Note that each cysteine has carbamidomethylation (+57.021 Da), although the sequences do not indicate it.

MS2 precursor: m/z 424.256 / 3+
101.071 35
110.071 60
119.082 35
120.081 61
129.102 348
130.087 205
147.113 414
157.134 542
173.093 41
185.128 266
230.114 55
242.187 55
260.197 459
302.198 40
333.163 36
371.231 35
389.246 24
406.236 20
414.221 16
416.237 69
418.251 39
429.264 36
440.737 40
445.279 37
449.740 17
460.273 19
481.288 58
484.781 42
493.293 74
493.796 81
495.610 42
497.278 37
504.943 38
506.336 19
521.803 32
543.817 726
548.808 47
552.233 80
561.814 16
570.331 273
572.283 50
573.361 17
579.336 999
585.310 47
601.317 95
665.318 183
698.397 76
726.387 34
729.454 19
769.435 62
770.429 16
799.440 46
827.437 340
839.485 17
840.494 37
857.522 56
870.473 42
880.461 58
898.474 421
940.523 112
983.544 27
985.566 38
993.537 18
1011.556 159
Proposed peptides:
1. IATQQRLAELK (confidence 99%)
Modifications: none | Calculated mass: 1269.7405 Da | Bonds covered: 8 of 10 | Protein: Max-binding protein MNT (MNT, Q99583) | Position in protein: 290-300 | Taxon: Homo sapiens
Peak assignments:
101.071 35 imm Q
110.071 60 ?
119.082 35 ?
120.081 61 ?
129.102 348 y1-H2O
130.087 205 y1-NH3
147.113 414 y1
157.134 542 a2
173.093 41 AT internal
185.128 266 b2
230.114 55 TQ internal
242.187 55 y2-H2O
260.197 459 y2
302.198 40 ?
333.163 36 ?
371.231 35 y3-H2O
389.246 24 ?
406.236 20 ?
414.221 16 ?
416.237 69 ?
418.251 39 parent-H2O^3
429.264 36 y7^2
440.737 40 ?
445.279 37 ?
449.740 17 ?
460.273 19 y4
481.288 58 ?
484.781 42 y8-NH3^2
493.293 74 y8^2
493.796 81 y8^2+i
495.610 42 ?
497.278 37 b9-H2O^2
504.943 38 ?
506.336 19 ?
521.803 32 ?
543.817 726 y9^2
548.808 47 ?
552.233 80 ?
561.814 16 ?
570.331 273 y10-H2O^2
572.283 50 ?
573.361 17 y5
579.336 999 y10^2
585.310 47 ?
601.317 95 ?
665.318 183 ?
698.397 76 b6
726.387 34 ?
729.454 19 ?
769.435 62 ?
770.429 16 ?
799.440 46 ?
827.437 340 ?
839.485 17 ?
840.494 37 y7-NH3
857.522 56 y7
870.473 42 ?
880.461 58 ?
898.474 421 ?
940.523 112 ?
983.544 27 ?
985.566 38 ?
993.537 18 ?
1011.556 159 b9

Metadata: The biological source of the sample is Homo sapiens. Experimental condition: strain: U2OS; extract: His10-SUMO-2 conjugate purification (denaturing). Digestion was done with trypsin. The fragments were produced by HCD.